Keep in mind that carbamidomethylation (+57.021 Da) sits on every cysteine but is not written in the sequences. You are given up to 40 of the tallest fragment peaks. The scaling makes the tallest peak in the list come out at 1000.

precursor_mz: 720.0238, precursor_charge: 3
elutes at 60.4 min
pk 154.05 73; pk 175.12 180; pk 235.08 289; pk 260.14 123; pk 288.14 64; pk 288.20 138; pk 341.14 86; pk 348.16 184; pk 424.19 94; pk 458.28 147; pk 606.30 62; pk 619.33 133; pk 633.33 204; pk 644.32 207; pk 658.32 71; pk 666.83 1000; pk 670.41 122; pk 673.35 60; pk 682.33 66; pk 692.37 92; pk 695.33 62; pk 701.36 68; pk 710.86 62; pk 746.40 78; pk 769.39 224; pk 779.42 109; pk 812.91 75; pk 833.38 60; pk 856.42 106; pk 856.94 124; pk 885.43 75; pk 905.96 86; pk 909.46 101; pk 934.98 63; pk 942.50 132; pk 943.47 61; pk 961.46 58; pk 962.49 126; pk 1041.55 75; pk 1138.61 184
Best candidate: SM(+15.99)IVSSPSTNPVYSPHPSVR - 0.99
Elemental formula: C93H148N26O31S | Theoretical neutral mass: 2157.0525 Da | Mass error: -1.3 ppm | Intensity explained: 36% | Bonds covered: 11 of 19 | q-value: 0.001 | Neutral mass: 2157.050 Da | Specificity: one end was not made by the enzyme | Residues the ladder does not order: S1-M2, P7-N10, S14-H16, P17-V19
Peaks accounted for: 175.12 y1 | 235.08 b2 | 348.16 b3 | 458.28 y4 | 769.39 y14²⁺ | 779.42 y7 | 812.91 y15²⁺ | 856.42 y16²⁺ | 905.96 y17²⁺ | 942.50 y8 | 962.49 y18²⁺ | 1041.55 y9 | 1138.61 y10

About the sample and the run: The material is from Arabidopsis thaliana. Peptides were generated by digestion with trypsin.